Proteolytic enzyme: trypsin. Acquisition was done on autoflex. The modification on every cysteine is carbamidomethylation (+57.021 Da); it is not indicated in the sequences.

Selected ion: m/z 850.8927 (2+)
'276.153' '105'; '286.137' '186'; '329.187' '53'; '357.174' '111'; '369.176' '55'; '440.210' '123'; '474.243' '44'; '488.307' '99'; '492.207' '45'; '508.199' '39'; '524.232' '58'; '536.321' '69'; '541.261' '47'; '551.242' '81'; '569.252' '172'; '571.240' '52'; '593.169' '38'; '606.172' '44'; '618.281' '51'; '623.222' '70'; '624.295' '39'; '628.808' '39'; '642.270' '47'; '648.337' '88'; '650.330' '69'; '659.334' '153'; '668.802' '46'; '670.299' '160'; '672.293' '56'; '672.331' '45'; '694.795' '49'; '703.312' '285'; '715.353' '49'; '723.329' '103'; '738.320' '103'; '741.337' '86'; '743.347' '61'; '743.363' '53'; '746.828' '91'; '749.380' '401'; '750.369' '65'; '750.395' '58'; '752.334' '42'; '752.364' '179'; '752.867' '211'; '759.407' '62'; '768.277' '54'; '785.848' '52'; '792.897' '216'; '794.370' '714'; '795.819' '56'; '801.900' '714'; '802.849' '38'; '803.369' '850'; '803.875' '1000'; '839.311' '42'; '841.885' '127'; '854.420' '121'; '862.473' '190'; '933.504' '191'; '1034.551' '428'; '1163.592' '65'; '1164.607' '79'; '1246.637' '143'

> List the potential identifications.
VGEAT(ph)ETALTCLVEK (99%)

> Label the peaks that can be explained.
276.15 (y2); 488.31 (y4); 648.34 (y5); 749.38 (y6); 862.47 (y7); 933.50 (y8); 1034.55 (y9); 1163.59 (y10); 286.14 (b3); 357.17 (b4); 768.28 (b7); 839.31 (b8); 1246.64 (y11-H3PO4); 659.33 (y12-H3PO4^2+); 752.36 (y14-H3PO4^2+); 440.21 (b5-H3PO4); 569.25 (b6-H3PO4); 670.30 (b7-H3PO4); 741.34 (b8-H3PO4); 854.42 (b9-H3PO4); 801.90 (prec-H3PO4^2+); 841.89 (prec-H2O^2+); 752.87 (y14-H3PO4^2+ M+1)